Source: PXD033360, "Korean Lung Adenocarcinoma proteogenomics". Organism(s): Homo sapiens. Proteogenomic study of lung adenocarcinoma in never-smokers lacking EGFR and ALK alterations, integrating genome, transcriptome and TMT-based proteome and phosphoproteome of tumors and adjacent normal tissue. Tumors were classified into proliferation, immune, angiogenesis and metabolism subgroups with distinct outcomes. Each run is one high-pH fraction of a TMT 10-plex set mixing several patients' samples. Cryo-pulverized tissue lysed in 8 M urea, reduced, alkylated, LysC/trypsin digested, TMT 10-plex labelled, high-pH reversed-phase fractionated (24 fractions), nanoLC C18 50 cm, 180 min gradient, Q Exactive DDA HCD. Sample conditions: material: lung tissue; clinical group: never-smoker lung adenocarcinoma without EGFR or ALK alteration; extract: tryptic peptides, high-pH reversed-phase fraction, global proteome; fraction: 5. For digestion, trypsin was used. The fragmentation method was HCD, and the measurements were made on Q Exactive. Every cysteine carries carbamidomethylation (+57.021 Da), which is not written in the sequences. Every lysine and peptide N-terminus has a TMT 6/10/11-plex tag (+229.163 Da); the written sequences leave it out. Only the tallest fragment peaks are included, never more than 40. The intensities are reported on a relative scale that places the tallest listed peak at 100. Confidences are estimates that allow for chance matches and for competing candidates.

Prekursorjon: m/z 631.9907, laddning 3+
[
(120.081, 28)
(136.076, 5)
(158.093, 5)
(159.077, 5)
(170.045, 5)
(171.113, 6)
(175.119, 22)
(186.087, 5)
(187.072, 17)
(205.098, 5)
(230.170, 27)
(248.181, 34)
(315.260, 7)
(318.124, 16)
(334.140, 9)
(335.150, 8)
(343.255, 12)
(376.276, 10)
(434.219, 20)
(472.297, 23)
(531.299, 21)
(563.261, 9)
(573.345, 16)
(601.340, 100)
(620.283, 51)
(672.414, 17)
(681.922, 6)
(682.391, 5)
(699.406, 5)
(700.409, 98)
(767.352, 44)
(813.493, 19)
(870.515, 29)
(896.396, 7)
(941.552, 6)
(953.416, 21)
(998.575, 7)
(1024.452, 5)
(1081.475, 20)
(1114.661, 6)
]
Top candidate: IEEVIGAGEFGEVCR [high, 99%]
Chemical formula: C79[13C]4H133N20[15N]O27S; Theoretical neutral mass: 1892.9505 Da; Precursor neutral mass: 1892.950 Da; Stretches of unproven order: none
Fragment matches: 120.081 = Imm-F; 158.093 = y1-NH3; 159.077 = internal-GE-CO; 171.113 = internal-IG; 175.119 = y1; 186.087 = internal-GAG; 187.072 = internal-GE; 205.098 = internal-FG; 230.170 = tag ion; 315.260 = a1; 318.124 = y2-NH3; 334.140 = internal-GEF; 335.150 = y2; 343.255 = b1; 434.219 = y3; 472.297 = b2; 563.261 = y4; 573.345 = a3; 601.340 = b3; 620.283 = y5; 672.414 = a4; 700.409 = b4; 767.352 = y6; 813.493 = b5; 870.515 = b6; 896.396 = y7; 941.552 = b7; 953.416 = y8; 998.575 = b8; 1024.452 = y9; 1081.475 = y10